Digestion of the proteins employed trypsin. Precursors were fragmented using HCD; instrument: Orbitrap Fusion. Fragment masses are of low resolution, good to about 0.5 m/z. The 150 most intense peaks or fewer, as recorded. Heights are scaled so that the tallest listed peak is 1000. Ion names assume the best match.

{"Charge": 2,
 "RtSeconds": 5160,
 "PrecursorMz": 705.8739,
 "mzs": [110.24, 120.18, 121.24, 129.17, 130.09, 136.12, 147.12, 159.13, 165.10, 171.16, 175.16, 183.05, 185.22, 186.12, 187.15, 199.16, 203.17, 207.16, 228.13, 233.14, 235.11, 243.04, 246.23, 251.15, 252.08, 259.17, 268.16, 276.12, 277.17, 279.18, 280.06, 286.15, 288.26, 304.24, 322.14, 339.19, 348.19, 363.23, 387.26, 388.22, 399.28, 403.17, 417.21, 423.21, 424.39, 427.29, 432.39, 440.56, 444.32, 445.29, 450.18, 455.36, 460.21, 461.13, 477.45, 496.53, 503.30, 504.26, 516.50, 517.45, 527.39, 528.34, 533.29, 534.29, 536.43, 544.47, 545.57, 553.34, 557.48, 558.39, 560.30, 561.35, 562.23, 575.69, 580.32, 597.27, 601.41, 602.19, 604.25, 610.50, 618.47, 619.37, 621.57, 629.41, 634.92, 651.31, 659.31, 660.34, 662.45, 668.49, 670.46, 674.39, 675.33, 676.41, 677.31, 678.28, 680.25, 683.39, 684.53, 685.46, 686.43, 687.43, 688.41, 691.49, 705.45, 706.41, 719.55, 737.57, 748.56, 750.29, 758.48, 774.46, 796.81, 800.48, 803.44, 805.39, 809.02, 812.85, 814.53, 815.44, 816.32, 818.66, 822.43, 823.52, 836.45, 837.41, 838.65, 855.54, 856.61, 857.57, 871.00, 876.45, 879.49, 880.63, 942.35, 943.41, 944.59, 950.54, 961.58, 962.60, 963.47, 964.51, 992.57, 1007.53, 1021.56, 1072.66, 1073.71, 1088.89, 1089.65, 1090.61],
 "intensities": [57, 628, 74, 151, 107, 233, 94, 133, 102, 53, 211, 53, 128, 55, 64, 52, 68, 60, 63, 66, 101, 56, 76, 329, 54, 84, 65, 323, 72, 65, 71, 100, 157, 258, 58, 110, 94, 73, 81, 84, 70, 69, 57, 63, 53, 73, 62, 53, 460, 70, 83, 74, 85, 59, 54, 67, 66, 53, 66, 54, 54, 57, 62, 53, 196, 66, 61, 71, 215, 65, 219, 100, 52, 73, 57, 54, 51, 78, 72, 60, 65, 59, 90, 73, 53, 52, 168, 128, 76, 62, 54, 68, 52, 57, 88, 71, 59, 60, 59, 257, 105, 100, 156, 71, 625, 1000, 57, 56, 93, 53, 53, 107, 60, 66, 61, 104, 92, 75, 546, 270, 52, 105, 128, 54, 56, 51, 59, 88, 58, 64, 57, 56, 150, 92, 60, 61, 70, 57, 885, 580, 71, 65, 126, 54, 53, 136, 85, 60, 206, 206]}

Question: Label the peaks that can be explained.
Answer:
y2 +IR: 288.26
y3 +V: 387.26
y4 +G: 444.32
y5 +I: 557.48
y6 +Q: 685.46
y7 +E: 814.53
y8 +F: 961.58
y9 +Q: 1089.65
y11^2 +SF: 662.45
b3 +SSF: 322.14
b4 +Q: 450.18
b5 +F: 597.27
y4-NH3: 427.29
y6-NH3: 668.49
y8-NH3: 944.59
y9-NH3: 1072.66
b3-H2O: 304.24
b5-NH3: 580.32
b7-H2O: 836.45
b8-NH3: 950.54
b9-NH3: 1007.53
a2: 147.12
b2 or y1: 175.16
imm F: 120.18
y4 13C: 445.29
y5 13C: 558.39
y6 13C: 686.43
y7 13C: 815.44
y8 13C: 962.60
y9-NH3 13C: 1073.71

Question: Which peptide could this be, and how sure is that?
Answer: SSFQFEQIGVIR, 0.99

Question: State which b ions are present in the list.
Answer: b3, b4 and b5.

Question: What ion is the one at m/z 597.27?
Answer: m/z 597.27 corresponds to b5, i.e. the first 5 residues (SSFQF), charge 1+.